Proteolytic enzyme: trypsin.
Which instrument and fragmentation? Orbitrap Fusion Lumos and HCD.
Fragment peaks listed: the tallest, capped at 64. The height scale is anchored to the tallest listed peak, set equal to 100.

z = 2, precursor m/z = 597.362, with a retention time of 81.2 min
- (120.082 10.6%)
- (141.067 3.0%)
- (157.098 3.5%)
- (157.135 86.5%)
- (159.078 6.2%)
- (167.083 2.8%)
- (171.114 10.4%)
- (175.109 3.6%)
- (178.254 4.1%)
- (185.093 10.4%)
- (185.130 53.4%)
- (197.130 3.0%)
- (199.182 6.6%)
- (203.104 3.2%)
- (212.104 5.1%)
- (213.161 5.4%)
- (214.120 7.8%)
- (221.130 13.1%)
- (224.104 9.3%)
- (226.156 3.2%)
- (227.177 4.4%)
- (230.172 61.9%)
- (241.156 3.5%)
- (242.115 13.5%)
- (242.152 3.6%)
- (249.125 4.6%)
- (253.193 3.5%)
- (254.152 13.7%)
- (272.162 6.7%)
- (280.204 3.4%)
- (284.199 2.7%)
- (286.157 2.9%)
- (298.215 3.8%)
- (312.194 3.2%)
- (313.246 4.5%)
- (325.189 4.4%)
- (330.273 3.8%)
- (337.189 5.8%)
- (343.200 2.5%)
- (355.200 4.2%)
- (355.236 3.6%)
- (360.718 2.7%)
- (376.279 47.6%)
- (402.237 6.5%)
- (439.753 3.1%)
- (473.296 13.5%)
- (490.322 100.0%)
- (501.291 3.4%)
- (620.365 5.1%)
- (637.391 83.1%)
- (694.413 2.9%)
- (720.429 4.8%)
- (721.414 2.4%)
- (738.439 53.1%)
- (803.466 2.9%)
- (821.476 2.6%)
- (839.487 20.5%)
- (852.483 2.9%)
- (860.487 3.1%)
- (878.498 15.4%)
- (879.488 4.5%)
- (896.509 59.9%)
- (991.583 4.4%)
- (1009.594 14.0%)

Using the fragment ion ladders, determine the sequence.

The precursor has m/z 597.362 and charge 2+, which gives a neutral mass of 1192.709 Da.

y series | from C-terminus | start H2O + H+ (19.018):
y1 376.279: +357.261 = K(+229.16)
y2 490.322: +114.043 = N
y3 637.391: +147.069 = F
y4 738.439: +101.048 = T
y5 839.487: +101.048 = T
y6 896.509: +57.022 = G
y7 1009.594: +113.085 = L/I
Interval from the last y ion to the full peptide (MH+): 184.12 = a gap consistent with A + L/I

The b ladder begins at 1.007 (a proton) and is read from the N-terminus:
b2 185.130: +184.123 = a gap consistent with A + L/I
b3 298.215: +113.085 = L/I
b4 355.236: +57.021 = G

Combined: {184.123}LGTTFNK[+229.1629]. These steps give only the mass of each gap. Any L could be I.

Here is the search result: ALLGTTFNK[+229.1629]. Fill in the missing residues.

- AL: calculated 184.121, observed 184.123
The whole peptide comes to 1192.702 Da, against 1192.709 measured.

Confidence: near certain, 99%
Labelled peaks: 120.082 is imm F, 141.067 is internal-GT-H2O, 157.135 is a2, 159.078 is internal-GT, 171.114 is internal-LG, 175.109 is internal-TT-CO, 185.093 is internal-TT-H2O, 185.130 is b2, 199.182 is internal-LL-CO, 203.104 is internal-TT, 221.130 is internal-TF-CO, 227.177 is internal-LL, 230.172 is whole tag, 249.125 is internal-TF, 254.152 is internal-LGT-H2O, 272.162 is internal-LGT, 280.204 is b3-H2O, 284.199 is internal-LLG, 298.215 is b3, 355.236 is b4, 360.718 is y4-H2O++, 376.279 is y1, 439.753 is y6-H2O++, 473.296 is y2-NH3, 490.322 is y2, 620.365 is y3-NH3, 637.391 is y3, 720.429 is y4-H2O, 721.414 is y4-NH3, 738.439 is y4, 821.476 is y5-H2O, 839.487 is y5, 878.498 is y6-H2O, 879.488 is y6-NH3, 896.509 is y6, 991.583 is y7-H2O, 1009.594 is y7